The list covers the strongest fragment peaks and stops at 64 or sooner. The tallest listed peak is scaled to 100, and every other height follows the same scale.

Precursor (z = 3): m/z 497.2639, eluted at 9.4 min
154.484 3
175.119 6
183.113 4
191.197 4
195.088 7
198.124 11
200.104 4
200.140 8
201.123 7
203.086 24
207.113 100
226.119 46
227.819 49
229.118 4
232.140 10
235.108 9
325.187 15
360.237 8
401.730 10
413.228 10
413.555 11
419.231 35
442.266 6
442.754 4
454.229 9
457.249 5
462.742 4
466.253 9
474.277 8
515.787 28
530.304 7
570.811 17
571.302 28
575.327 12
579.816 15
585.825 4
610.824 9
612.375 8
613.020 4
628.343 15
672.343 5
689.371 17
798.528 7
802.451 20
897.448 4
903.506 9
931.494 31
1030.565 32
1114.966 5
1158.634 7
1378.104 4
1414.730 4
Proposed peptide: SFPQVELNTNKGR (near certain, 99%)
Theoretical neutral mass: 1488.7685 Da | Backbone bonds with an ion: 11 of 12 | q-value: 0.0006 | Neutral mass: 1488.770 Da
Identified fragments:
154.484 3 n/a
175.119 6 y1
183.113 4 n/a
191.197 4 n/a
195.088 7 n/a
198.124 11 internal PQ-CO
200.104 4 n/a
200.140 8 n/a
201.123 7 internal VE-CO
203.086 24 n/a
207.113 100 a2
226.119 46 internal PQ
227.819 49 n/a
229.118 4 internal VE
232.140 10 y2
235.108 9 b2
325.187 15 internal PQV
360.237 8 y3
401.730 10 y7++
413.228 10 n/a
413.555 11 n/a
419.231 35 y11+++
442.266 6 n/a
442.754 4 n/a
454.229 9 internal PQVE
457.249 5 y4-NH3
462.742 4 n/a
466.253 9 y8++
474.277 8 y4
515.787 28 y9++
530.304 7 n/a
570.811 17 y10-H2O++
571.302 28 y10-NH3++
575.327 12 y5
579.816 15 y10++
585.825 4 n/a
610.824 9 n/a
612.375 8 n/a
613.020 4 n/a
628.343 15 y11++
672.343 5 y6-NH3
689.371 17 y6
798.528 7 n/a
802.451 20 y7
897.448 4 b8-H2O
903.506 9 n/a
931.494 31 y8
1030.565 32 y9
1114.966 5 n/a
1158.634 7 y10
1378.104 4 n/a
1414.730 4 n/a

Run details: Digested with trypsin. Spectra were acquired on Orbitrap Exploris 240.